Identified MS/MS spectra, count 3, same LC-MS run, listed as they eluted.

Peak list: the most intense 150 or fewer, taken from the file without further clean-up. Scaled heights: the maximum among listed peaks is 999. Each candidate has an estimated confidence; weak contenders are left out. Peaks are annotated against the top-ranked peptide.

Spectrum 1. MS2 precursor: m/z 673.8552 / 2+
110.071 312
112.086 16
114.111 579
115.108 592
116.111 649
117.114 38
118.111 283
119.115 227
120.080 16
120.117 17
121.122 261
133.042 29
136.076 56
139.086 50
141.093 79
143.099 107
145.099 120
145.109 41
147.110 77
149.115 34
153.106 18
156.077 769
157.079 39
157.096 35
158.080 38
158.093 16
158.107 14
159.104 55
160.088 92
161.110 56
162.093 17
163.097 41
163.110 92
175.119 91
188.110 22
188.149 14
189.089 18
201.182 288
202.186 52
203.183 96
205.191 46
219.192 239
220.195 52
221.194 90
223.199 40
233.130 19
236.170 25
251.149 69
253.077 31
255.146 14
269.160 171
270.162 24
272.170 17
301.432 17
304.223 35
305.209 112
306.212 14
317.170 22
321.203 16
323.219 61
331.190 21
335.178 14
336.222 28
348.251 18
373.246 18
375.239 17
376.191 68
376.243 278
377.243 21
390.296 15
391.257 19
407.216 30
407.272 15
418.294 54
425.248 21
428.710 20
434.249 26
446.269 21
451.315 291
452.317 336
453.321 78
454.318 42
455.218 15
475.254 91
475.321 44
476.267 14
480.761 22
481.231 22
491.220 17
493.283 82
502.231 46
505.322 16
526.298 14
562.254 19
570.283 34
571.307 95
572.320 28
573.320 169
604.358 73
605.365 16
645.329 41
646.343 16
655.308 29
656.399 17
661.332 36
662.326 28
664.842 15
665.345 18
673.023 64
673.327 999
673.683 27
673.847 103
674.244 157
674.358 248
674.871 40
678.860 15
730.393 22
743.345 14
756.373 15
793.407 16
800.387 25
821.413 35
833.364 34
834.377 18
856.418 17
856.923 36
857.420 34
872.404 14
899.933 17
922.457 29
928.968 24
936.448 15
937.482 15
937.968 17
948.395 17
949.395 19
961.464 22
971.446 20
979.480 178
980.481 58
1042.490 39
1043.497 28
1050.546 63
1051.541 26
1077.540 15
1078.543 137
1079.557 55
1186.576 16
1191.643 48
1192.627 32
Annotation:
* 156.077 = y1 +H
* 269.160 = y2 +L
* 425.248 = y4 +GV
* 526.298 = y5 +T
* 743.345 = y7 +GC[+57.0215]
* 872.404 = y8 +E
* 971.446 = y9 +V
* 376.243 = b1 +[+304.2054]-A
* 475.321 = b2 +V
* 604.358 = b3 +E
* 821.413 = b5 +GC[+57.0215]
* 922.457 = b6 +T
* 979.480 = b7 +G
* 1078.543 = b8 +V
* 1191.643 = b9 +L
* 251.149 = y2-H2O
* 961.464 = b7-H2O
* 348.251 = a1
* 1050.546 = a8
* 664.842 = p-H2O++
* 665.345 = p-NH3++
* 110.071 = immonium H
* 133.042 = immonium C(cam)
* 114.111 = tag reporter
* 115.108 = tag reporter
* 116.111 = tag reporter
* 117.114 = tag reporter
* 118.111 = tag reporter
* 119.115 = tag reporter
* 120.117 = tag reporter
* 121.122 = tag reporter
* 157.079 = y1 13C
* 270.162 = y2 13C
* 377.243 = b1 13C
* 605.365 = b3 13C
* 980.481 = b7 13C
* 1051.541 = a8 13C
Suggested sequence: [+304.2054]-AVEGC[+57.0215]TGVLH
Certainty: 99%
Modifications: an iTRAQ 8-plex tag on the N-terminus and carbamidomethylation on C5 | Elemental formula: C50[13C]7H95N16[15N]O18S | Theoretical neutral mass: 1345.6967 Da | Measured neutral mass: 1345.696 Da | Order not fixed by the main ion series: G4-C5

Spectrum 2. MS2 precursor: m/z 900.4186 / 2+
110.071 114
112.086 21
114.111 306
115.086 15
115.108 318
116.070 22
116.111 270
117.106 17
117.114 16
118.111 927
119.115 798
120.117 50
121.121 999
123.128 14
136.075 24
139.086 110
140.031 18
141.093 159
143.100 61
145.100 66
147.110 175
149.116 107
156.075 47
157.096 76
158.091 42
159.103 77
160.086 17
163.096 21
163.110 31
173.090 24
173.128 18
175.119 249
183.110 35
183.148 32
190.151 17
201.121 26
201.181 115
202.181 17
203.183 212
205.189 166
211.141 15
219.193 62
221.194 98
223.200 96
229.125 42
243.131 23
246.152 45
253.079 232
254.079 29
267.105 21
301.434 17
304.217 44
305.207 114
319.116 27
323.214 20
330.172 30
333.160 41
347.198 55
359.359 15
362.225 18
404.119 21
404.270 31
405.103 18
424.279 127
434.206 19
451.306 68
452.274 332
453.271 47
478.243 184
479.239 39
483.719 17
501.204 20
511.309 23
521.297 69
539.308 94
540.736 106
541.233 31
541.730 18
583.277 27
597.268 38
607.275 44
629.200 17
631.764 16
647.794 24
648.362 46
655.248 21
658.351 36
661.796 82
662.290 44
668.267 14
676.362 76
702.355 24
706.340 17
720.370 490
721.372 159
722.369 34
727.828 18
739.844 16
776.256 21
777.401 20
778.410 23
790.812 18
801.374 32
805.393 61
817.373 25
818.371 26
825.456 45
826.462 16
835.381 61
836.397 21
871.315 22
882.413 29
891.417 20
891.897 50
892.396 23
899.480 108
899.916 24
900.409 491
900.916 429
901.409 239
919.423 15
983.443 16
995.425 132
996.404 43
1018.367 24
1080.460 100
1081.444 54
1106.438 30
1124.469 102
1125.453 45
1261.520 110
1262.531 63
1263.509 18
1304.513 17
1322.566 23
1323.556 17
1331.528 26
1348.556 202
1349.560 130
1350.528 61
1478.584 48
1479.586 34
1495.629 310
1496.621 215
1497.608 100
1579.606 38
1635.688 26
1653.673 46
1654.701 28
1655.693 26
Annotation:
* 175.119 = y1 +R
* 246.152 = y2 +A
* 347.198 = y3 +T
* 478.243 = y4 +M
* 607.275 = y5 +E
* 720.370 = y6 +L
* 835.381 = y7 +N[+0.9840]
* 995.425 = y8 +C[+57.0215]
* 1124.469 = y9 +E
* 1261.520 = y10 +H
* 1348.556 = y11 +S
* 452.274 = b1 +[+304.2054]-F
* 539.308 = b2 +S
* 676.362 = b3 +H
* 805.393 = b4 +E
* 1080.460 = b6 +C[+57.0215]N[+0.9840]
* 540.736 = b6++
* 597.268 = b7++ +L
* 1322.566 = b8 +E
* 661.796 = b8++
* 158.091 = y1-NH3
* 229.125 = y2-NH3
* 330.172 = y3-NH3
* 702.355 = y6-H2O
* 817.373 = y7-H2O
* 818.371 = y7-NH3
* 1106.438 = y9-H2O
* 1331.528 = y11-NH3
* 521.297 = b2-H2O
* 658.351 = b3-H2O
* 424.279 = a1
* 511.309 = a2
* 648.362 = a3
* 891.417 = p-H2O++
* 891.897 = p-NH3++
* 900.409 = p++
* 173.090 = internal TA
* 243.131 = internal LE
* 267.105 = internal HE
* 405.103 = internal EC[+57.0215]N[+0.9840]
* 110.071 = immonium H
* 112.086 = immonium R-NH3
* 305.207 = whole tag
* 114.111 = tag reporter
* 115.108 = tag reporter
* 116.111 = tag reporter
* 117.106 = tag reporter
* 117.114 = tag reporter
* 118.111 = tag reporter
* 119.115 = tag reporter
* 120.117 = tag reporter
* 121.121 = tag reporter
* 541.233 = b6++ 13C
* 541.730 = b6++ 13C2
* 721.372 = y6 13C
* 722.369 = y6 13C2
* 892.396 = p-NH3++ 13C
* 900.916 = p++ 13C
* 1262.531 = y10 13C
* 1349.560 = y11 13C
Suggested sequence: [+304.2054]-FSHEC[+57.0215]N[+0.9840]LEMTAR
Certainty: 99%
Modifications: an iTRAQ 8-plex tag on the N-terminus, carbamidomethylation on C5 and deamidation on N6 | Elemental formula: C68[13C]7H118N21[15N]O25S2 | Theoretical neutral mass: 1798.8285 Da | Measured neutral mass: 1798.823 Da | Order not fixed by the main ion series: none

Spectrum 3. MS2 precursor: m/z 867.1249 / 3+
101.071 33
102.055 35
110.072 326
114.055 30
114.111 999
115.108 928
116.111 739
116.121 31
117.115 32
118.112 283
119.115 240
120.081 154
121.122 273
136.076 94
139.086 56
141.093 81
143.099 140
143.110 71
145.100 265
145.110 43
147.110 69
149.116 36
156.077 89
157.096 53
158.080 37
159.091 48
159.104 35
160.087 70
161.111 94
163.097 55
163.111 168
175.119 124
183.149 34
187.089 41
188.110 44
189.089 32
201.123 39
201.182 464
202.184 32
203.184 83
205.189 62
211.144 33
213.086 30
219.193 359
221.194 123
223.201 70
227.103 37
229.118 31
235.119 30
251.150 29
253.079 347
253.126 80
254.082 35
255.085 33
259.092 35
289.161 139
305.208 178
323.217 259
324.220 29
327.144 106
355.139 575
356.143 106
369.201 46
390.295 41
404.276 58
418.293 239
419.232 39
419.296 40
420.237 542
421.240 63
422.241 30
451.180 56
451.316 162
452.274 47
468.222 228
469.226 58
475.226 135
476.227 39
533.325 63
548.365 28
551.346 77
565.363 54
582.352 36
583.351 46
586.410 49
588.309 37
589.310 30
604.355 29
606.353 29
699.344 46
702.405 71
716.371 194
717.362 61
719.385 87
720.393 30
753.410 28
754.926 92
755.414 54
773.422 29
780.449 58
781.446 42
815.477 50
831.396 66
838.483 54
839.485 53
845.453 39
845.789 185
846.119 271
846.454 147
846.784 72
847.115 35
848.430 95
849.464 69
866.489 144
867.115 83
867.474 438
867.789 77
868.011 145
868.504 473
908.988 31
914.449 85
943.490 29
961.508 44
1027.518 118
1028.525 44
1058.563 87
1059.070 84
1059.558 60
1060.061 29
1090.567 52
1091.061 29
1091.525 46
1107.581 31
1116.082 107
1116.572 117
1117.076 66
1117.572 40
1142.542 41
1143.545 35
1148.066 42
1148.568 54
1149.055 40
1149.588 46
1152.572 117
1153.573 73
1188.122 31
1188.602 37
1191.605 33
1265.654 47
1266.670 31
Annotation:
* 175.119 = y1 +R
* 289.161 = y3 +GG
* 475.226 = y5 +GE
* 588.309 = y6 +I
* 716.371 = y7 +Q
* 831.396 = y8 +D
* 1091.525 = y10 +LM[+15.9949]
* 1090.567 = y17++
* 420.237 = b1 +[+304.2054]-N[+0.9840]
* 533.325 = b2 +L
* 604.355 = b3 +A
* 719.385 = b4 +D
* 848.430 = b5 +E
* 961.508 = b6 +I
* 754.926 = b8++ +K[+304.2054]D
* 699.344 = y7-NH3
* 1027.518 = y10-CH4SO
* 1142.542 = y11-CH4SO
* 1058.563 = y17-CH4SO++
* 943.490 = b6-H2O
* 845.789 = p-CH4SO+++
* 101.071 = immonium Q
* 102.055 = immonium E
* 114.111 = tag reporter
* 115.108 = tag reporter
* 116.111 = tag reporter
* 116.121 = tag reporter
* 117.115 = tag reporter
* 118.112 = tag reporter
* 119.115 = tag reporter
* 121.122 = tag reporter
* 421.240 = b1 13C
* 422.241 = b1 13C2
* 476.227 = y5 13C
* 720.393 = b4 13C
* 846.119 = p-CH4SO+++ 13C
* 846.454 = p-CH4SO+++ 13C2
* 846.784 = p-CH4SO+++ 13C3
* 1028.525 = y10-CH4SO 13C
* 1059.070 = y17-CH4SO++ 13C
* 1091.061 = y17++ 13C
* 1143.545 = y11-CH4SO 13C
Suggested sequence: [+304.2054]-N[+0.9840]LADEIK[+304.2054]DLM[+15.9949]DQIGEGGR
Certainty: 99%
Modifications: an iTRAQ 8-plex tag on the N-terminus, deamidation on N1, an iTRAQ 8-plex tag on K7 and oxidation on M10 | Elemental formula: C95[13C]14H183N29[15N]2O39S | Theoretical neutral mass: 2598.3421 Da | Measured neutral mass: 2598.353 Da | Order not fixed by the main ion series: K7-D8, L9-M10, G14-E15

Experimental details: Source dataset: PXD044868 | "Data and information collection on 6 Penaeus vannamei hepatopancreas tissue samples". Derived from Penaeus vannamei. Sample details: material: hepatopancreas; treatment: white spot syndrome virus infection; time: 12 h post infection. Proteins were proteolysed with trypsin. The instrument was Q Exactive HF.